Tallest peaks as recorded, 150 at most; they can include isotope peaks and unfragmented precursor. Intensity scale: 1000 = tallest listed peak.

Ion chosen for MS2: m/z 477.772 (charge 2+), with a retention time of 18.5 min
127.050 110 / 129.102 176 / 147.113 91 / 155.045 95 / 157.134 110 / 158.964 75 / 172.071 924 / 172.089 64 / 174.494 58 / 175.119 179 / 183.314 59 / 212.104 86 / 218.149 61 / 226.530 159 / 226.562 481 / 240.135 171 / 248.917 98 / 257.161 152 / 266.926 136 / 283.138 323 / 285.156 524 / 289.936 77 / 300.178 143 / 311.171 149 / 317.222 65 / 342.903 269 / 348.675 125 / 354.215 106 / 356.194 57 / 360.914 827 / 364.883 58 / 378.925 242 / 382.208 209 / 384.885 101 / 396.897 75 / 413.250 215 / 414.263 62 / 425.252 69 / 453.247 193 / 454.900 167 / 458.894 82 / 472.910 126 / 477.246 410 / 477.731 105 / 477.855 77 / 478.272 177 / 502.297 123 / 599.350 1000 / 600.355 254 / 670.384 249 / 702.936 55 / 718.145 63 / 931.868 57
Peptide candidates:
1. GNLAPGGAVAK: 0.99
Modified residues: none | Formula: C41H71N13O13 | Calculated monoisotopic mass: 953.5294 Da | Share of listed intensity explained: 47% | Backbone bonds with an ion: 7 of 10 | Neutral mass: 953.529 Da
Peak annotations: y1-H2O 129.102, y1 147.113, b2-NH3 155.045, b2 172.071, int. PGG 212.104, y2 218.149, a3 257.161, int. APGG 283.138, b3 285.156, y7^2+ 300.178, y3 317.222, b4 356.194, int. PGGAV 382.208, a5 425.252, b5 453.247, y6 502.297, y7 599.350, y7 M+1 600.355, y8 670.384

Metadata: Sample: Fomitopsis pinicola. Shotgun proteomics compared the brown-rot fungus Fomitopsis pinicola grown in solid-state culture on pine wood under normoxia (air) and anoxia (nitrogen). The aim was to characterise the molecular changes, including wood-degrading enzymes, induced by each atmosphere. For digestion, trypsin was used. Spectra from Orbitrap Exploris 480.